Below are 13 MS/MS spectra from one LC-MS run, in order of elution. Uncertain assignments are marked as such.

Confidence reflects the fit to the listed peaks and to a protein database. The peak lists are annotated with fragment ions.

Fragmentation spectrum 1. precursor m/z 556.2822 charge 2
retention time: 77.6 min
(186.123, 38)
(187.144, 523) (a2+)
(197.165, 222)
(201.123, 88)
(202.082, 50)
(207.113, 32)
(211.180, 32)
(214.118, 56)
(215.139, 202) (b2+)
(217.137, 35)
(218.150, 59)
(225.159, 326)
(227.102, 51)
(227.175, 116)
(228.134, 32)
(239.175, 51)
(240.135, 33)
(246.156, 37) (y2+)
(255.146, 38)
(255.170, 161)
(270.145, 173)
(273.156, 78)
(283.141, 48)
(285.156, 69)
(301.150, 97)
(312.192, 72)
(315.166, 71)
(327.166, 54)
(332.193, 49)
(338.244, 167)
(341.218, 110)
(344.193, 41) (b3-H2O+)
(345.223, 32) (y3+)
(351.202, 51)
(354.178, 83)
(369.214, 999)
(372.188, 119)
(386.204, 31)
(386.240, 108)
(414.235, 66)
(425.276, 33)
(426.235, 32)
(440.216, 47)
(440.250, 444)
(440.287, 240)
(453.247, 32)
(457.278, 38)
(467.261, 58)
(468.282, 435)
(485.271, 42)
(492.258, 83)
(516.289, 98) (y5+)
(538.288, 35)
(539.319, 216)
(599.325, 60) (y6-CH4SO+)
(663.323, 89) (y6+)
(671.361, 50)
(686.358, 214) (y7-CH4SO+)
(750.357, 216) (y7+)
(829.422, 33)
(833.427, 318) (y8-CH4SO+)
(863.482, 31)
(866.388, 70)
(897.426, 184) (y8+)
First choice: TLFSM(+15.99)GNVAR
Match confidence: 99%
Modifications: oxidation on M5 | Chemical formula: C47H78N14O15S | Intensity explained: 26% | Bonds covered: 6 of 9 | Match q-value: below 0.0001 | Protein: Carotenoid isomerase, putative (CT0649, Q8KEN7) | Protein positions: 172-181 | Protein's organism: Chlorobaculum tepidum

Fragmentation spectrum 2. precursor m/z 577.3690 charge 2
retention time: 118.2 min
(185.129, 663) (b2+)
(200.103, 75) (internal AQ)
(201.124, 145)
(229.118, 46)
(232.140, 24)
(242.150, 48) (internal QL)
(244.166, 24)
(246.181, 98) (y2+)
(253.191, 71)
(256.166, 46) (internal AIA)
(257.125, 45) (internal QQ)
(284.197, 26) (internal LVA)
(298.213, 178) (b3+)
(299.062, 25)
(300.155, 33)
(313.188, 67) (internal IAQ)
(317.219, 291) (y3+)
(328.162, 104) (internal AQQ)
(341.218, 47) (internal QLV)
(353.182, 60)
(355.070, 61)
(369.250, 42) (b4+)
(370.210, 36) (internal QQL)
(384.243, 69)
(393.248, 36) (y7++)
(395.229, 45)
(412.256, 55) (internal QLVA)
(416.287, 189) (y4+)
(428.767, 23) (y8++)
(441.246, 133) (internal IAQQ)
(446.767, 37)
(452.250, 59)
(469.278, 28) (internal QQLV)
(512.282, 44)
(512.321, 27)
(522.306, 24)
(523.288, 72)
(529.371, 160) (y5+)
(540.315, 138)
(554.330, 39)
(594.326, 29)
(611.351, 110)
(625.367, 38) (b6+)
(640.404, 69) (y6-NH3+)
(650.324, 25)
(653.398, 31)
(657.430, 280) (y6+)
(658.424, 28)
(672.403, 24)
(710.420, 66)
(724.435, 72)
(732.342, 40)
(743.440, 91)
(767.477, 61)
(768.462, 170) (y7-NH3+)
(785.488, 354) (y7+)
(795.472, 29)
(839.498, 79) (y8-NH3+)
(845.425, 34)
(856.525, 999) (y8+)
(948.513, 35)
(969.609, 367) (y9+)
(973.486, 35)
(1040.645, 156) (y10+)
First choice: LAIAQQLVAVK
Match confidence: 99%
Modifications: none | Chemical formula: C53H96N14O14 | Intensity explained: 74% | Bonds covered: 9 of 10 | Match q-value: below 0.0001 | Protein: Leucine--tRNA ligase (leuS, Q8KBY2) | Protein positions: 267-277 | Protein's organism: Chlorobaculum tepidum
Probably mixed in: DIAAGETVQLFTHDGR (3+, m/z 577.29): 229.118: b2+, 232.140: y2+, 300.155: b3+, 732.342: y6+, 845.425: y7+, 973.486: y8+

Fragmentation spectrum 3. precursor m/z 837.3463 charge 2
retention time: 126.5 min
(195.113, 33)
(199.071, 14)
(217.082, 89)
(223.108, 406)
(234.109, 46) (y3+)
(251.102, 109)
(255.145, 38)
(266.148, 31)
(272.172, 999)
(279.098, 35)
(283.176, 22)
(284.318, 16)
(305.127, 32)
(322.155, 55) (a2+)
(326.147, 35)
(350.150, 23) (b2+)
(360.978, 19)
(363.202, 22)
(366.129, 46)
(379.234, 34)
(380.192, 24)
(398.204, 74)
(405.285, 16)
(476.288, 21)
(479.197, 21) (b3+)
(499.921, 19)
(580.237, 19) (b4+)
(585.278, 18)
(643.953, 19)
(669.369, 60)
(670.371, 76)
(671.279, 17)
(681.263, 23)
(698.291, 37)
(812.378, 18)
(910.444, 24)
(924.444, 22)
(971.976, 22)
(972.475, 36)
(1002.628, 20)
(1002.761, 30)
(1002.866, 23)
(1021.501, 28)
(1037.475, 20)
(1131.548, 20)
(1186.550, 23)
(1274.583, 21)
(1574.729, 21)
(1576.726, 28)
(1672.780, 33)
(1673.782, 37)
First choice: WYETPNNWADYTGG
Match confidence: 90%
Modifications: none | Chemical formula: C77H96N18O25 | Intensity explained: 6% | Bonds covered: 4 of 13 | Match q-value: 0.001 | Protein: 6-carboxy-5,6,7,8-tetrahydropterin synthase (CT1437, Q8KCI4) | Protein positions: 165-178 | Protein's organism: Chlorobaculum tepidum

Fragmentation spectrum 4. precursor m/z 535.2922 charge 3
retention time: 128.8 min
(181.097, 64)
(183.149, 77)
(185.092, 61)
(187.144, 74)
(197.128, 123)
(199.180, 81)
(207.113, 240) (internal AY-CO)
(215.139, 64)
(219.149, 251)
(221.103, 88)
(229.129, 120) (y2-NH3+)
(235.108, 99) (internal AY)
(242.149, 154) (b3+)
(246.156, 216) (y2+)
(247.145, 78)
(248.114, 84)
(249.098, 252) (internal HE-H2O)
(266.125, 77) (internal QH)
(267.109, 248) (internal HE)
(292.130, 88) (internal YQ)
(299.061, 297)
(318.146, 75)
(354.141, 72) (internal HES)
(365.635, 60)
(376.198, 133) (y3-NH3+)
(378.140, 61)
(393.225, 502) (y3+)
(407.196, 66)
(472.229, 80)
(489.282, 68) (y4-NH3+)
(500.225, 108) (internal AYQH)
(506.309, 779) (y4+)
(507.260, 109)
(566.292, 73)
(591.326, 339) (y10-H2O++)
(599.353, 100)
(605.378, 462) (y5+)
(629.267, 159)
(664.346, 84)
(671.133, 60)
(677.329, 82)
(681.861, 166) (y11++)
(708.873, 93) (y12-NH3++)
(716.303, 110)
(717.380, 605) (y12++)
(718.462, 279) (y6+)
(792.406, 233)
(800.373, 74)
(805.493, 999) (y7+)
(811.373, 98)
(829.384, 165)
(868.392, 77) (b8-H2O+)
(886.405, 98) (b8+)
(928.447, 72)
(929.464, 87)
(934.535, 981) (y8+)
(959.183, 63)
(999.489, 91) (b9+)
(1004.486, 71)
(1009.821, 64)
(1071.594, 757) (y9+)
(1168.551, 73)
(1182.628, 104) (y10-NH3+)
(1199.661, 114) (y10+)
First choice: GIAYQHESLVLFAR
Match confidence: 99%
Modifications: none | Chemical formula: C74H114N20O20 | Intensity explained: 71% | Bonds covered: 11 of 13 | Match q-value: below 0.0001 | Protein: site-specific DNA-methyltransferase (adenine-specific) (mod, Q8KDY6) | Protein positions: 239-252 | Protein's organism: Chlorobaculum tepidum

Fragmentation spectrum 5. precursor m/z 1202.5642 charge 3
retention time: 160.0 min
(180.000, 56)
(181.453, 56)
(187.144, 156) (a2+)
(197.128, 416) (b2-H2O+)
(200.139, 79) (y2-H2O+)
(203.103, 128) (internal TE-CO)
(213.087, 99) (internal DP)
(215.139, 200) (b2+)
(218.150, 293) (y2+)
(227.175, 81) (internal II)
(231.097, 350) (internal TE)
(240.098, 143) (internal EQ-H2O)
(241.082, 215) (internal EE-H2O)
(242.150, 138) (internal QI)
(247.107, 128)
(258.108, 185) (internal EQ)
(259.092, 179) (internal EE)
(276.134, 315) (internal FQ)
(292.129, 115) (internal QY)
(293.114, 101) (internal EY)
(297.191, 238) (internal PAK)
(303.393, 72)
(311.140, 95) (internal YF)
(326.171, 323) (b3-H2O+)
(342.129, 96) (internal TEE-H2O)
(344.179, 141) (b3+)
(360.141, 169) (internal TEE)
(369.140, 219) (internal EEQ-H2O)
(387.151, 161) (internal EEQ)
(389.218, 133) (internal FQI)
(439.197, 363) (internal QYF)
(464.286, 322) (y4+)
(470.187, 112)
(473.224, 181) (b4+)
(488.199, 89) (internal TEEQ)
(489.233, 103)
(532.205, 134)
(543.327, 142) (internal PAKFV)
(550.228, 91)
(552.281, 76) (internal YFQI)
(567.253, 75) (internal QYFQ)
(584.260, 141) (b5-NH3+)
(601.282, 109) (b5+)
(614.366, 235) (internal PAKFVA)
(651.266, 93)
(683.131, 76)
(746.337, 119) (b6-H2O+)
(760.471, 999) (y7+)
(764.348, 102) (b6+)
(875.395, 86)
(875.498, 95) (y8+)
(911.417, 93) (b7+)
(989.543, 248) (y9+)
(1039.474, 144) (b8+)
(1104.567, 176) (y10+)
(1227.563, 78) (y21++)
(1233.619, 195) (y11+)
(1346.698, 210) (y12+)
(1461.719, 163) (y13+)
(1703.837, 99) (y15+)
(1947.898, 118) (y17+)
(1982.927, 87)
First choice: LTEEQYFQIITEYEDNQDLEDNDPAKFVAK
Match confidence: 99%
Modifications: none | Chemical formula: C160H237N37O58 | Intensity explained: 89% | Bonds covered: 19 of 29 | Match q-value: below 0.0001 | Protein: DNA-directed RNA polymerase subunit beta' (rpoC, Q8KG14) | Protein positions: 161-190 | Protein's organism: Chlorobaculum tepidum

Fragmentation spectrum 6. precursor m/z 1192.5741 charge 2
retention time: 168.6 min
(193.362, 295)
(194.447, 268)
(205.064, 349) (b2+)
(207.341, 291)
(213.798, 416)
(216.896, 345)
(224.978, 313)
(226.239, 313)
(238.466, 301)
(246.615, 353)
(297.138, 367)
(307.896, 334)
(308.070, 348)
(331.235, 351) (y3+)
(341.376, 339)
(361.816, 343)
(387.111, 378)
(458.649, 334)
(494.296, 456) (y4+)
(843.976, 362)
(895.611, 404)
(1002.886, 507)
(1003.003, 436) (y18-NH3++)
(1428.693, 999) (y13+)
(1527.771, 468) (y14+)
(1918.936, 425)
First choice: M(+15.99)GSAYALFVGQSEFESGIYALK
Match confidence: 60%

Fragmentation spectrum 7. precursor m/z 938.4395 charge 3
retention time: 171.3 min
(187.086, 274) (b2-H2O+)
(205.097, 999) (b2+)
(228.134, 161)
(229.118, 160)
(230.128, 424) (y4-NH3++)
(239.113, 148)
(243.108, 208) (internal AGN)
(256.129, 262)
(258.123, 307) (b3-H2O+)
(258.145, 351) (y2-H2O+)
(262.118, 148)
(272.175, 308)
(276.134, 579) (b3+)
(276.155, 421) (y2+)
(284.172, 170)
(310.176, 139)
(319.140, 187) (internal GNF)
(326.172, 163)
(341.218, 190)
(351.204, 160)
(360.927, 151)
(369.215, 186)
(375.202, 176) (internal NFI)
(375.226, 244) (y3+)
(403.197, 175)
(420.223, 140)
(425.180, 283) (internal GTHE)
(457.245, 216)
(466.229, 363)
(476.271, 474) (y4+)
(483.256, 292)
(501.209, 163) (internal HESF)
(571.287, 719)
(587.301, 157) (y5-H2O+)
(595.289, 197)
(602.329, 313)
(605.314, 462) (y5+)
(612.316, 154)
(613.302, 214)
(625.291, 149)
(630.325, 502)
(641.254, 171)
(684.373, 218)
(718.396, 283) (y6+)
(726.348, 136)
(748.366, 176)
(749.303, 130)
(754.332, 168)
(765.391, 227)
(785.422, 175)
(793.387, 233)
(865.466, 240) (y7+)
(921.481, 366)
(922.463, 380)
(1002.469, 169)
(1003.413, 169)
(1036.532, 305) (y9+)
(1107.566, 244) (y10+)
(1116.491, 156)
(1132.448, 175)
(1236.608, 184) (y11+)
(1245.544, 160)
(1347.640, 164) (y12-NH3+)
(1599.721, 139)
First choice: GFAWLDTGTHESFQEAGNFIETVEK
Match confidence: 90%
Modifications: none | Chemical formula: C127H181N31O42 | Intensity explained: 44% | Bonds covered: 11 of 24 | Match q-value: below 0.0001 | Protein: Glucose-1-phosphate thymidylyltransferase (rfbA, Q8KFM1) | Protein positions: 221-245 | Protein's organism: Chlorobaculum tepidum

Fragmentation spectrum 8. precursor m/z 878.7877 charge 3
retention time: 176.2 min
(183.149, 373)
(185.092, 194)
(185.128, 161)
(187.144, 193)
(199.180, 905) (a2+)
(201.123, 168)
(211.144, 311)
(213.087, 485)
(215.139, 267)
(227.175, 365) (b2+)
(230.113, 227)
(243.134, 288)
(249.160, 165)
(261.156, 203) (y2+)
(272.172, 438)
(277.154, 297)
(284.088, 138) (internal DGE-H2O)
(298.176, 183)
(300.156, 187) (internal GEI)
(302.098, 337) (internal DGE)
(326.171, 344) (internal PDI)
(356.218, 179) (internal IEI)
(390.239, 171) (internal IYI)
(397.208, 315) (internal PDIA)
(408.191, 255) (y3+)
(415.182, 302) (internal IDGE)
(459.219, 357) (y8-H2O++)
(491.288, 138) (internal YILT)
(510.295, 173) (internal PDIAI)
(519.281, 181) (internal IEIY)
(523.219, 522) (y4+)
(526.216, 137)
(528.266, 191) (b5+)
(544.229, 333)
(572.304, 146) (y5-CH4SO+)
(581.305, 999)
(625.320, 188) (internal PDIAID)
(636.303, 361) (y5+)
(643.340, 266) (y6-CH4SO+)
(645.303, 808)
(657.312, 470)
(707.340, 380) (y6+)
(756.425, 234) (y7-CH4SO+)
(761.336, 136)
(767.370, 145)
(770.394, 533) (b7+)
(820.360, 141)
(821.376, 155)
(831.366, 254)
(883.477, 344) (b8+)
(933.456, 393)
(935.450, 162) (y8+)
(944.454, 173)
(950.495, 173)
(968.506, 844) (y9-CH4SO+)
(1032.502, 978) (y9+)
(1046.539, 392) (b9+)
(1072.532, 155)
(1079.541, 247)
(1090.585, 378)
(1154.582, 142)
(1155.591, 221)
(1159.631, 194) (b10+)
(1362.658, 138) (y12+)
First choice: LIDGEIEIYILTTQPDIAIDM(+15.99)NK
Match confidence: 98%
Modifications: oxidation on M21 | Chemical formula: C117H192N26O40S | Intensity explained: 53% | Bonds covered: 14 of 22 | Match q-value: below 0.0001 | Protein: P840 reaction center 17 kDa protein (pscD, Q8KEP5) | Protein positions: 70-92 | Protein's organism: Chlorobaculum tepidum

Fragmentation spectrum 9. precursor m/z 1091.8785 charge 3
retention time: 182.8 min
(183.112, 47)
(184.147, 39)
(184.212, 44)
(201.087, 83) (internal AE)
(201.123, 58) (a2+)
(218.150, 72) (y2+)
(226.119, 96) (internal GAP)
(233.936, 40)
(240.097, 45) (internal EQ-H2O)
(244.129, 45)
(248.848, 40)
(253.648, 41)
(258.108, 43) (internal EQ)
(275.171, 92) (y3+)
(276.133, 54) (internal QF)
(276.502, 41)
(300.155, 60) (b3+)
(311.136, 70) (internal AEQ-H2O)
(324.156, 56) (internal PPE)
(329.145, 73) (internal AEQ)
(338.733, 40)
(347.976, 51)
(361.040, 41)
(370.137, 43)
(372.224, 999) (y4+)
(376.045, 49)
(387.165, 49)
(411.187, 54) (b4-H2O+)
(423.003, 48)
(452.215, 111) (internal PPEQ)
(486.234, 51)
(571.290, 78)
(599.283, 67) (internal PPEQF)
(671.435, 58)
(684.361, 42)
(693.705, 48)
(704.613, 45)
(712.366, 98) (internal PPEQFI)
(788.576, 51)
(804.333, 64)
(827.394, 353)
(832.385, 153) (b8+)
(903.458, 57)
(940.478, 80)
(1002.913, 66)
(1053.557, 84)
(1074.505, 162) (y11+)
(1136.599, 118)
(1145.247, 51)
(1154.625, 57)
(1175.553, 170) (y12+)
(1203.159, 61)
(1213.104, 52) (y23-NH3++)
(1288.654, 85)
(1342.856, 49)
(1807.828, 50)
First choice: EVAEQFGAPPEQFIDLLTLTGDTSDNIPGAK
Match confidence: 90%
Modifications: none | Chemical formula: C145H225N35O51 | Intensity explained: 55% | Bonds covered: 7 of 30 | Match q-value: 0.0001 | Protein: DNA polymerase I (polA, Q8KBW5) | Protein positions: 197-227 | Protein's organism: Chlorobaculum tepidum

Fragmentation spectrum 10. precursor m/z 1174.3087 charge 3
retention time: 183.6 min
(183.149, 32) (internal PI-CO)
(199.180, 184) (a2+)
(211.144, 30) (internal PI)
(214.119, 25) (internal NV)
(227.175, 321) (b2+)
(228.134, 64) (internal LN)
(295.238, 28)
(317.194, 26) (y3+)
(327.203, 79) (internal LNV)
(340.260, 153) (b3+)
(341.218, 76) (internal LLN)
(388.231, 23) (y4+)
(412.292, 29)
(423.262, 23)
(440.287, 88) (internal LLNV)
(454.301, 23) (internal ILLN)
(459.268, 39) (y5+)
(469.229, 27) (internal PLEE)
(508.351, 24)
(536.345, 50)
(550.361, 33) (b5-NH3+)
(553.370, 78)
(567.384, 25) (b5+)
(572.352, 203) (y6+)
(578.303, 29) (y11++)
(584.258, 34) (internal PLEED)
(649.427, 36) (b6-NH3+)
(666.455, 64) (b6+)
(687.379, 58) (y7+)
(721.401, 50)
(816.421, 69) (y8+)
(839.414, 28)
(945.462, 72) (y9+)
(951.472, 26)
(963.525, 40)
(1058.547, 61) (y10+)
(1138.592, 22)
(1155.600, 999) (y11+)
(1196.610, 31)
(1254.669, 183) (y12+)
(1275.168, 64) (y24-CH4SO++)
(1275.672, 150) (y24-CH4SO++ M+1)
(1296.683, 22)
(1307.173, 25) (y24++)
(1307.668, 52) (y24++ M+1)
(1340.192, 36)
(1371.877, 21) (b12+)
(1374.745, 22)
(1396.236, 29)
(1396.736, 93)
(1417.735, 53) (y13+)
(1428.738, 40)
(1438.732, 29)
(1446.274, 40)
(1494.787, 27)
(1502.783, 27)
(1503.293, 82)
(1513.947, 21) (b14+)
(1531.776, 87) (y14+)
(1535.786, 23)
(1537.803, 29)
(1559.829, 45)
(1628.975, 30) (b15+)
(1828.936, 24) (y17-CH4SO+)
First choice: LILLNVIEPRPIAADM(+15.99)TLNYVPLEEDLAAAAR
Match confidence: 99%
Modifications: oxidation on M16 | Chemical formula: C158H262N40O48S | Intensity explained: 79% | Bonds covered: 20 of 31 | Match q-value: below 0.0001 | Protein: Universal stress protein family (CT0797, Q8KE92) | Protein positions: 35-66 | Protein's organism: Chlorobaculum tepidum

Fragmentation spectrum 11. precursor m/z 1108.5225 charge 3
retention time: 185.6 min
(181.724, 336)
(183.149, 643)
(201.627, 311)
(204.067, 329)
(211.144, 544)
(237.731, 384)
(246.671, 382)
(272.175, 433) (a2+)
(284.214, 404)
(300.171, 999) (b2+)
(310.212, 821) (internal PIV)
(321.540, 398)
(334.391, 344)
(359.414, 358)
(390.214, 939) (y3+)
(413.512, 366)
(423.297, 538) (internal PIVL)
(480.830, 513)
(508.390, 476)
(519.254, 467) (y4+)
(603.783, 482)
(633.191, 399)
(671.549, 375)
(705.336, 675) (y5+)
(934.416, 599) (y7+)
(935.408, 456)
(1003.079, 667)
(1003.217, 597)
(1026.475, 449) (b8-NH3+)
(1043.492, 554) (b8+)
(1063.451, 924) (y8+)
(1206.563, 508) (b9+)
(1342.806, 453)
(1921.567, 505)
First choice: LWESWVNQYPIVLLEDGM(+15.99)AENDWEGWK
Match confidence: 90%
Modifications: oxidation on M18 | Chemical formula: C154H215N35O46S | Intensity explained: 45% | Bonds covered: 8 of 26 | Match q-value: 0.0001 | Protein: Enolase 1 (eno1, Q8KB35) | Protein positions: 271-297 | Protein's organism: Chlorobaculum tepidum

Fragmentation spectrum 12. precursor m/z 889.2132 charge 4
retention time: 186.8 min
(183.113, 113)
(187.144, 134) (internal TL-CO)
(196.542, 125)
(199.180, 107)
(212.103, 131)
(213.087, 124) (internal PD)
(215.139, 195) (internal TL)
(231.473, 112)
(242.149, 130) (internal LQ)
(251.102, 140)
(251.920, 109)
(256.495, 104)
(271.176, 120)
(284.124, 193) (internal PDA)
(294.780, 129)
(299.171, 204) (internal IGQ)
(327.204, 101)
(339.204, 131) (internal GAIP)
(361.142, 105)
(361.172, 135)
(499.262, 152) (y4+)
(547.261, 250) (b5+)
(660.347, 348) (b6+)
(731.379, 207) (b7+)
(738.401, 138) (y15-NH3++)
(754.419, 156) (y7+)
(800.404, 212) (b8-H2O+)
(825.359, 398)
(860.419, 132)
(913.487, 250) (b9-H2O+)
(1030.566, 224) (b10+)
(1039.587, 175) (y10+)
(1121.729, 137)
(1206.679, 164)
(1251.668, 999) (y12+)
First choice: (-17.03)-QIGQHIASIVEDGATLQM(+15.99)GIGAIPDATLAALTNHK
Match confidence: 60%

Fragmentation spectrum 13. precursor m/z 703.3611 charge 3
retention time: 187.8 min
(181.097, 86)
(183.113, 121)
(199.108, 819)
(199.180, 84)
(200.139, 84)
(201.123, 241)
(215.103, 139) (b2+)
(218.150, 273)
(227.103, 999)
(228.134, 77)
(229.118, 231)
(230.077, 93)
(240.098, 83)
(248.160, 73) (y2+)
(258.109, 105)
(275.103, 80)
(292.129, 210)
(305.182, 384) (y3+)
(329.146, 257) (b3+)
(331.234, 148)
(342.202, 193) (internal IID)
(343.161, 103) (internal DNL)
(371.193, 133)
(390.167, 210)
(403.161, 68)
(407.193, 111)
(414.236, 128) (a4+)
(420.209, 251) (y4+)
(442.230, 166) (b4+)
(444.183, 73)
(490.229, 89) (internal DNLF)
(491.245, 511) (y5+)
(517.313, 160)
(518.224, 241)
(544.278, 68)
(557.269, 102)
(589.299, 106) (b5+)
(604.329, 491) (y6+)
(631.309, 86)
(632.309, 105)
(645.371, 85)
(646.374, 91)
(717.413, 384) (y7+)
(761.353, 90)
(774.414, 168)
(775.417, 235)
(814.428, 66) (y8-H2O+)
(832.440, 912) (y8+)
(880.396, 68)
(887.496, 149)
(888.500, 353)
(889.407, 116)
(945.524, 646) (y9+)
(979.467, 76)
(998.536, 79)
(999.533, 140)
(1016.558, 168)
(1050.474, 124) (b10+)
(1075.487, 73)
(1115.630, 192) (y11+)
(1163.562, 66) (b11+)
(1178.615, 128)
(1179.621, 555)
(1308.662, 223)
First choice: VDNLFSSTEGIIDLLADGTK
Match confidence: 99%
Modifications: none | Chemical formula: C92H150N22O34 | Intensity explained: 40% | Bonds covered: 14 of 19 | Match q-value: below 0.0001 | Protein: arsenite-transporting ATPase (CT0980, Q8KDR5) | Protein positions: 191-210 | Protein's organism: Chlorobaculum tepidum

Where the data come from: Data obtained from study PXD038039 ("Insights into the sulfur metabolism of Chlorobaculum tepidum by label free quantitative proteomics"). The origin of the sample is Chlorobaculum tepidum TLS. Protease for the digest: trypsin. Fragmentation: HCD.